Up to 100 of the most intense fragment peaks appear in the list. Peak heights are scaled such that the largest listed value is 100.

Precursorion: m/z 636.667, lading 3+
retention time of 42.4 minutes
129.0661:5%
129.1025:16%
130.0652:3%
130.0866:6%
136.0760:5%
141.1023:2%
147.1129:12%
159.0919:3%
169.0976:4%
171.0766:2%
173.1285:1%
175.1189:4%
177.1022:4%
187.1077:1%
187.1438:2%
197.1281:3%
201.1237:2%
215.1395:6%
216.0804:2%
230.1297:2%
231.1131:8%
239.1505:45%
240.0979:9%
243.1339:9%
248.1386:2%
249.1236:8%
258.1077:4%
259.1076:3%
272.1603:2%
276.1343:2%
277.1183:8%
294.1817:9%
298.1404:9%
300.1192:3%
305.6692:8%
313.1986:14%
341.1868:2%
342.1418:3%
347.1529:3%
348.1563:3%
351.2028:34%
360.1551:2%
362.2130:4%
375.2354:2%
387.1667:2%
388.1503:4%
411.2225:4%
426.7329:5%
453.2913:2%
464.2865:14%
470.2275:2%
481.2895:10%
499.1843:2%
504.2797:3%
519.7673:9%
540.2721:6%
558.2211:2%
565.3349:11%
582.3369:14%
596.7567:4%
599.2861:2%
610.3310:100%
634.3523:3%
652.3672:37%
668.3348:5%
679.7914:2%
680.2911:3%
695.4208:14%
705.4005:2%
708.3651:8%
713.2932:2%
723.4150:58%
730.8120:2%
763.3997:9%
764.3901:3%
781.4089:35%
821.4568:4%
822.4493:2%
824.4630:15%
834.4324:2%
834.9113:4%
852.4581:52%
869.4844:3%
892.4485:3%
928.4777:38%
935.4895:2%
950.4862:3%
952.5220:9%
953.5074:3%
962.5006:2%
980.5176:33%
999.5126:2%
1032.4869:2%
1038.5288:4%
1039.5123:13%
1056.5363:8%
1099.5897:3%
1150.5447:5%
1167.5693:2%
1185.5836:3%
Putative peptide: (+57.02)-VRPAELEQFESTIGFK [70%] / none of these [30%]
Neutral mass: 1906.979 Da
Matched peaks: 147.1129: y1 | 294.1817: y2 | 351.2028: y3 | 464.2865: y4 | 565.3349: y5 | 652.3672: y6 | 781.4089: y7 | 928.4777: y8 | 1056.5363: y9 | 1185.5836: y10 | 313.1986: b2 | 481.2895: b4 | 610.3310: b5 | 305.6692: b5^2 | 723.4150: b6 | 362.2130: b6^2 | 852.4581: b7 | 426.7329: b7^2 | 980.5176: b8 | 130.0866: y1-NH3 | 634.3523: y6-H2O | 763.3997: y7-H2O | 764.3901: y7-NH3 | 1038.5288: y9-H2O | 1039.5123: y9-NH3 | 519.7673: y9-H2O^2 | 1167.5693: y10-H2O | 705.4005: b6-H2O | 962.5006: b8-H2O | 129.1025: a1 | 453.2913: a4 | 582.3369: a5 | 695.4208: a6 | 824.4630: a7 | 952.5220: a8 | 141.1023: internal PA-CO | 169.0976: internal PA | 187.1438: internal TI-CO | 197.1281: internal TI-H2O | 215.1395: internal TI | 240.0979: internal EQ-H2O | 243.1339: internal EL | 248.1386: internal QF-CO | 249.1236: internal FE-CO | 258.1077: internal EQ | 259.1076: internal FE-H2O | 272.1603: internal TIG | 276.1343: internal QF | 277.1183: internal FE | 298.1404: internal PAE | 411.2225: internal PAEL

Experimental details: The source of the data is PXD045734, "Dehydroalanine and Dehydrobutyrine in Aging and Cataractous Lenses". Source organism: Homo sapiens. Lens regions homogenized and split into water-soluble, urea-soluble and urea-insoluble fractions; reduced, alkylated, trypsin-digested, STAGE-tip cleaned; nanoLC C18 90-min gradient, Q Exactive Plus, data-dependent HCD MS/MS. Sample details: material: lens fiber cells; extract: urea-insoluble fraction. Peptides were produced with trypsin as the protease. Fragmentation was carried out by HCD.